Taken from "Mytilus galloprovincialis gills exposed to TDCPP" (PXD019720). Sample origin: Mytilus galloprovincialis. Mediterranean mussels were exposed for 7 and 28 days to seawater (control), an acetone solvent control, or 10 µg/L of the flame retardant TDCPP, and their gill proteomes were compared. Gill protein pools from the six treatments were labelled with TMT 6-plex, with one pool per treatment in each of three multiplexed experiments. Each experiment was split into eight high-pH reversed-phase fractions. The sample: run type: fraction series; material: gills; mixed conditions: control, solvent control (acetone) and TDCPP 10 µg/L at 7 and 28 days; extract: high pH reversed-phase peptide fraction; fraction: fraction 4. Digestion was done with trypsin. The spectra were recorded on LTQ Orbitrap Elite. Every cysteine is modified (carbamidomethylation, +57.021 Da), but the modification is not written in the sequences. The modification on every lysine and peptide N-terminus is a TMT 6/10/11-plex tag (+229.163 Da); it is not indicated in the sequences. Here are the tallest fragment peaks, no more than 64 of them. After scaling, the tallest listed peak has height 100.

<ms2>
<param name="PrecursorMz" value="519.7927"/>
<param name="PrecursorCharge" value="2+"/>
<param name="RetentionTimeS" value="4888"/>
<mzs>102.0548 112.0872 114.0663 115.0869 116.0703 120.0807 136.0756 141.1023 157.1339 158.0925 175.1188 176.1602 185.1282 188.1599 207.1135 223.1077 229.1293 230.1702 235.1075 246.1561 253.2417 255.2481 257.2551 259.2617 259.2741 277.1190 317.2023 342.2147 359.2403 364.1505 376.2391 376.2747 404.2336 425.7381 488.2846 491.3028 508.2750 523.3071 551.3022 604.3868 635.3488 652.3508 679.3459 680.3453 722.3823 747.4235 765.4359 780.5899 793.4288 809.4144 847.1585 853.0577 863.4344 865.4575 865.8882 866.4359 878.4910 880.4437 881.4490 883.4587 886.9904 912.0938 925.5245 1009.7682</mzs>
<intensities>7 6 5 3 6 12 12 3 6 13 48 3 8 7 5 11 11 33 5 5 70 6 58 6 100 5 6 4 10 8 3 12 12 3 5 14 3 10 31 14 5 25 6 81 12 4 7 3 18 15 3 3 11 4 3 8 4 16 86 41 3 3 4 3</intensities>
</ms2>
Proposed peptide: SSFELAR
ID confidence: almost certain
PTMs: only the fixed ones | Chemical formula: C43[13C]4H76N11[15N]O14 | Calculated mass: 1037.5708 Da | Precursor mass error: -0.0 ppm | Precursor neutral mass: 1037.571 Da | Order not shown by the fragments: none
Fragment ions: {"Imm-E": 102.0548, "Imm-R-NH3": 112.0872, "Imm-F": 120.0807, "y(1)-NH3": 158.0925, "y(1)": 175.1188, "y(2)-NH3": 229.1293, "whole tag": 230.1702, "y(2)": 246.1561, "b(1)": 317.2023, "y(3)-NH3": 342.2147, "y(3)": 359.2403, "int SFE": 364.1505, "a(2)": 376.2391, "b(2)": 404.2336, "y(4)": 488.2846, "a(3)": 523.3071, "b(3)": 551.3022, "y(5)": 635.3488, "a(4)": 652.3508, "b(4)": 680.3453, "y(6)": 722.3823, "a(5)": 765.4359, "b(5)": 793.4288}